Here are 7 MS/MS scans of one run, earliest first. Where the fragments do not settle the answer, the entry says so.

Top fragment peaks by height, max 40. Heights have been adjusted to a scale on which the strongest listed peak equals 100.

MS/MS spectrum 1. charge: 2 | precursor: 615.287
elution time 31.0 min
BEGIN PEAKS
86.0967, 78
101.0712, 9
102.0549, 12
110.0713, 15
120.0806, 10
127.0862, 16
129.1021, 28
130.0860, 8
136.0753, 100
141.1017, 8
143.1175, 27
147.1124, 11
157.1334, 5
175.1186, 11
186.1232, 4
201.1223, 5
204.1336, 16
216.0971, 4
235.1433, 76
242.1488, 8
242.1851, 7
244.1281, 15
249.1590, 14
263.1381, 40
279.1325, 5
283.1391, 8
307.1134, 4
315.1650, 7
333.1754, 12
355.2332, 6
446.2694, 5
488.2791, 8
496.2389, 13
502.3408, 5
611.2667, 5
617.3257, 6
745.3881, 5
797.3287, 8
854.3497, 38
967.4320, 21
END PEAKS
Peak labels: y1 +K 147.1124 | y2 +E(cam) 333.1754 | y3 +Y 496.2389 | y4 +D 611.2667 | y6 +GE 797.3287 | y7 +G 854.3497 | y8 +I 967.4320 | b2 +VY 263.1381 | y1-H2O 129.1021 | y1-NH3 130.0860 | y2-H2O 315.1650 | a2 235.1433 | Imm-L/I 86.0967 | Imm-E 102.0549 | Imm-Y 136.0753
Leading candidate: VYIGGEDYE(cam)K (prob. 75%) or anything else (prob. 25%)

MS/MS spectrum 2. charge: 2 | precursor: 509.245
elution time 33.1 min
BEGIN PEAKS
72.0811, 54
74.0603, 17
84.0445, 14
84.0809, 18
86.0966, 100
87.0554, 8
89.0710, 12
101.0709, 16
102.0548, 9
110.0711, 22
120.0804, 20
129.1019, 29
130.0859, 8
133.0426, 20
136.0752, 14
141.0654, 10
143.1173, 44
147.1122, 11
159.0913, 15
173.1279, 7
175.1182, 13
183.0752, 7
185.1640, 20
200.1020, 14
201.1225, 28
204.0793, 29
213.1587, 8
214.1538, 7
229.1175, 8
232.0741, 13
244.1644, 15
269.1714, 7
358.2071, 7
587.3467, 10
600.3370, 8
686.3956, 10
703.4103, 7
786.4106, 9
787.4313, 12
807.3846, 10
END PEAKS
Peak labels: y1 +K 147.1122 | y2 +P 244.1644 | y3 +N 358.2071 | y5 +LE 600.3370 | y6 +W 786.4106 | b2 +C(cam)A 232.0741 | y1-H2O 129.1019 | y1-NH3 130.0859 | a1 133.0426 | a2 204.0793 | Imm-E-H2O 84.0445 | Imm-K-NH3 84.0809 | Imm-L/I 86.0966 | Imm-N 87.0554 | Imm-E 102.0548 | Imm-W 159.0913
Leading candidate: C(cam)AWLENPK (prob. 85%) or anything else (prob. 15%)
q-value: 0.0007
Specificity: one end was not made by the enzyme

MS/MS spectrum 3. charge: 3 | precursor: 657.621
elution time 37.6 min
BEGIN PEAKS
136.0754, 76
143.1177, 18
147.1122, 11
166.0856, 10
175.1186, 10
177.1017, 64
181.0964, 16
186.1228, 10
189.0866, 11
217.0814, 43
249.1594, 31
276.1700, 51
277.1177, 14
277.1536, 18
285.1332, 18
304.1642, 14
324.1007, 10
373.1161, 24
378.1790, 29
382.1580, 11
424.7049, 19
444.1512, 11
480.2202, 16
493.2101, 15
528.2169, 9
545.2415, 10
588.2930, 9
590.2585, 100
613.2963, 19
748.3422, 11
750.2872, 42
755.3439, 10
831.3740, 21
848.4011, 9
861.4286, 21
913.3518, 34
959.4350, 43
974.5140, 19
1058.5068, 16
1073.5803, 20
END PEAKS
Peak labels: y1 +K 147.1122 | y3 +C(cam)A 378.1790 | y4 +D 493.2101 | y5 +P 590.2585 | y6 +C(cam) 750.2872 | y7 +Y 913.3518 | b2 +(cam)-FV 304.1642 | b4 +FH 588.2930 | b6 +NE 831.3740 | b7 +Q 959.4350 | b7++ 480.2202 | b8 +V 1058.5068 | a1 177.1017 | a2 276.1700 | internal-FH 285.1332 | internal-YC(cam) 324.1007 | internal-C(cam)PD 373.1161 | internal-PDC(cam)A 444.1512 | internal-FHNE 528.2169 | Imm-Y 136.0754
Leading candidate: (cam)-FVFHNEQVYC(cam)PDC(cam)AK (prob. 65%) or anything else (prob. 35%)

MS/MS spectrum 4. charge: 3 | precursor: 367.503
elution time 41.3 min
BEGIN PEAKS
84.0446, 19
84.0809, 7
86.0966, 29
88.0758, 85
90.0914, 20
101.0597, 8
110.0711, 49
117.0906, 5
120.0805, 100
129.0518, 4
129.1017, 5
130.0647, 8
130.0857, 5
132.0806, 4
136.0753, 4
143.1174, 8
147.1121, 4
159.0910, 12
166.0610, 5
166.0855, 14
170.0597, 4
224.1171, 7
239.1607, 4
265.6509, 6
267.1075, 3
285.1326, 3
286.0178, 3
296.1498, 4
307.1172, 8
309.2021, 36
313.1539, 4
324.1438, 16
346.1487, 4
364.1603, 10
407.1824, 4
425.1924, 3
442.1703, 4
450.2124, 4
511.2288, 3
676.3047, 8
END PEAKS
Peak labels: y1 +F 166.0855 | y2 +F 313.1539 | y3 +H 450.2124 | y5 +PE 676.3047 | y6++ +H 407.1824 | b3 +TWH 425.1924 | internal-HPE-H2O 346.1487 | internal-HPE 364.1603 | internal-PEHF 511.2288 | Imm-E-H2O 84.0446 | Imm-H 110.0711 | Imm-F 120.0805 | Imm-W 159.0910
Leading candidate: TWHPEHFF (prob. 85%) or anything else (prob. 15%)
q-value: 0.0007
Specificity: one end was not made by the enzyme

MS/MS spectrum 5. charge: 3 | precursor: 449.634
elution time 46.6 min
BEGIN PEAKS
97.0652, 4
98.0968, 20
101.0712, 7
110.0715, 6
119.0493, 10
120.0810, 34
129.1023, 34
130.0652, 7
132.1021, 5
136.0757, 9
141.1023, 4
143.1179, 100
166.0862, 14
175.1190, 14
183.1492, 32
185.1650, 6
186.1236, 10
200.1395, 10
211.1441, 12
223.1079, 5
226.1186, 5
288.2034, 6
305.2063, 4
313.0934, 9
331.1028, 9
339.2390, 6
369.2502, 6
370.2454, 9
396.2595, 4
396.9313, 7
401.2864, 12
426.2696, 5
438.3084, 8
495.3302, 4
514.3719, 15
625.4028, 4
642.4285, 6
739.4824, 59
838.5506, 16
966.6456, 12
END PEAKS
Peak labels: y1 +R 175.1190 | y2 +L 288.2034 | y3 +I 401.2864 | y4 +L 514.3719 | y5 +Q 642.4285 | y6 +P 739.4824 | y6++ 370.2454 | y7 +V 838.5506 | y8 +K 966.6456 | y5-NH3 625.4028 | a1 143.1179 | internal-PI-CO 183.1492 | internal-PI 211.1441 | internal-PQ 226.1186 | internal-PIK 339.2390 | internal-PIKV 438.3084 | Imm-Q 101.0712
Leading candidate: (cam)-IPIKVPQLILR (prob. 55%) or anything else (prob. 45%)

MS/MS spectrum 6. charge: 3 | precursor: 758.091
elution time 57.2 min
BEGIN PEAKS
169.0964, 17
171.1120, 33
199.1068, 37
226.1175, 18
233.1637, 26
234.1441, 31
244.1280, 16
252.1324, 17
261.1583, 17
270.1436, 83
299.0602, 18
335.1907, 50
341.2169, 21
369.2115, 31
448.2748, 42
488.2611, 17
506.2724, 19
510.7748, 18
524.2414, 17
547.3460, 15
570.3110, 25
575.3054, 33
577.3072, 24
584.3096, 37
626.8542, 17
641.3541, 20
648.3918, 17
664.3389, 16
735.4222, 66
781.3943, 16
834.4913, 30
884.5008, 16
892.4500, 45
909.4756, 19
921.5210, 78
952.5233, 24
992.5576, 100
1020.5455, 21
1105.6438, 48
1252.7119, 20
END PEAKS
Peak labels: y2 +SK 234.1441 | y3 +T 335.1907 | y4 +L 448.2748 | y5 +V 547.3460 | y6 +T 648.3918 | y7 +S 735.4222 | y8 +V 834.4913 | y9 +S 921.5210 | y10 +A 992.5576 | y11 +L 1105.6438 | y12 +F 1252.7119 | y12++ 626.8542 | y18++ 952.5233 | b2 +TP 199.1068 | b3 +A 270.1436 | b4 +V 369.2115 | b5 +H 506.2724 | b6 +A 577.3072 | b7 +S 664.3389 | b9 +LD 892.4500 | b10 +K 1020.5455 | b10++ 510.7748 | b11++ +F 584.3096 | b3-H2O 252.1324 | b5-H2O 488.2611 | b11-H2O++ 575.3054 | a2 171.1120 | a4 341.2169 | internal-PA 169.0964 | internal-FL-CO 233.1637 | internal-DK 244.1280 | internal-FL 261.1583
Leading candidate: TPAVHASLDKFLASVSTVLTSK (prob. 50%) or TPAVHASLDKFIASVSTVLTSK (prob. 50%)
Leucine and isoleucine cannot be told apart here.

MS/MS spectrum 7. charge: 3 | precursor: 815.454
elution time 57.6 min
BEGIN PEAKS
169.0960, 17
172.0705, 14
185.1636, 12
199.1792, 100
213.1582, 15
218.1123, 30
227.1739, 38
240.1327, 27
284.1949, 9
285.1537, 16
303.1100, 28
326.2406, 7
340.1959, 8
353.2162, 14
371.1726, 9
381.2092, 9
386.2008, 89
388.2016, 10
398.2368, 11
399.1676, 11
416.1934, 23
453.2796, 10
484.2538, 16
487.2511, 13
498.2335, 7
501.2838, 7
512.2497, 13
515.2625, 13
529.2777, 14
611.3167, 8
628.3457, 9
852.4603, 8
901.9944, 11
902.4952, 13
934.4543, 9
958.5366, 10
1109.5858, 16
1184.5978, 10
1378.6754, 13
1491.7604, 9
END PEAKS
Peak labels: y2 +AQ 218.1123 | y4 +PA 386.2008 | y5 +T 487.2511 | y9 934.4543 | y11 +HL 1184.5978 | y13 +GH 1378.6754 | y14 +L 1491.7604 | y16++ +IV 852.4603 | y17++ +V 901.9944 | y18++ +I 958.5366 | y21++ +GNM 1109.5858 | b2 +LL 227.1739 | b3 +G 284.1949 | b4 +N 398.2368 | b5 +M 529.2777 | b4-NH3 381.2092 | b5-NH3 512.2497 | a2 199.1792 | a5 501.2838 | internal-PA 169.0960 | internal-GN 172.0705 | internal-IV-CO 185.1636 | internal-IV 213.1582 | internal-PAA 240.1327 | internal-LGN 285.1537 | internal-GNM 303.1100 | internal-IVI 326.2406 | internal-LGNM 416.1934 | y17++ M+1 902.4952
Leading candidate: LLGNMIVIVLGHHLGKDFTPAAQ (prob. 99%)
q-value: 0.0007
Specificity: one end was not made by the enzyme

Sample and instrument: Runs compare knockout and wild-type samples across two acquisition batches. The later batch pairs liver and lung samples from individual knockout and wild-type animals; the earlier batch splits samples into H and L groups. The sample: material: lung. For digestion, trypsin was used. Spectra were acquired by HCD fragmentation.